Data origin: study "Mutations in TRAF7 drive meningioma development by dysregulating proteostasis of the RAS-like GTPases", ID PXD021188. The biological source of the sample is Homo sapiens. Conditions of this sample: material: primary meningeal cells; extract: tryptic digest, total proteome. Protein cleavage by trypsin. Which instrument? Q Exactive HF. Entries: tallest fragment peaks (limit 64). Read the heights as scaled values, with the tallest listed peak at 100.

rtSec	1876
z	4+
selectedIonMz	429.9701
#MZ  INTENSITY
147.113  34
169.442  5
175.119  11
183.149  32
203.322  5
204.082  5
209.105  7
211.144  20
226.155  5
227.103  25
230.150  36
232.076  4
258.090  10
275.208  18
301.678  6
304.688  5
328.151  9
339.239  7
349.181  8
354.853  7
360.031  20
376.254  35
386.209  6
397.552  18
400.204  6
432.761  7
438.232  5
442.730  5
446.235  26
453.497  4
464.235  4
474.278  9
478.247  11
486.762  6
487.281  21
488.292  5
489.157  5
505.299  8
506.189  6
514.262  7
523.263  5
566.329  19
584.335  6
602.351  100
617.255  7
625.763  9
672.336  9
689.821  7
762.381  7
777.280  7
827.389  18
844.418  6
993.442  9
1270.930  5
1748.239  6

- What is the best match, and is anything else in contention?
  KPLKPC(+57.02)C(+57.02)AC(+57.02)PETKK (99%)

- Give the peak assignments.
  147.113: y_1, 183.149: internal PL-CO, 204.082: internal C(+57.02)A-CO, 211.144: internal PL, 226.155: b_2, 227.103: internal PE, 230.150: internal TK, 232.076: internal C(+57.02)A, 258.090: internal PC(+57.02), 275.208: y_2, 301.678: y_5++, 328.151: internal PET, 339.239: b_3, 376.254: y_3, 442.730: b_7++, 478.247: b_8++, 489.157: internal PC(+57.02)C(+57.02)A, 505.299: y_4, 584.335: y_5-H2O, 602.351: y_5, 617.255: y_10-NH3++, 625.763: y_10++, 689.821: y_11++, 762.381: y_6, 993.442: y_8

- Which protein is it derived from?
  Cytochrome c oxidase copper chaperone (COX17, Q14061), residues 18 to 31.

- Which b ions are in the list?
  b2, b3, b7 and b8.

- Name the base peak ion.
  m/z 602.351 = y_5; the last 5 residues (PETKK), charge 1+.

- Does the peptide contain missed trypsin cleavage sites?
  1, located after K13.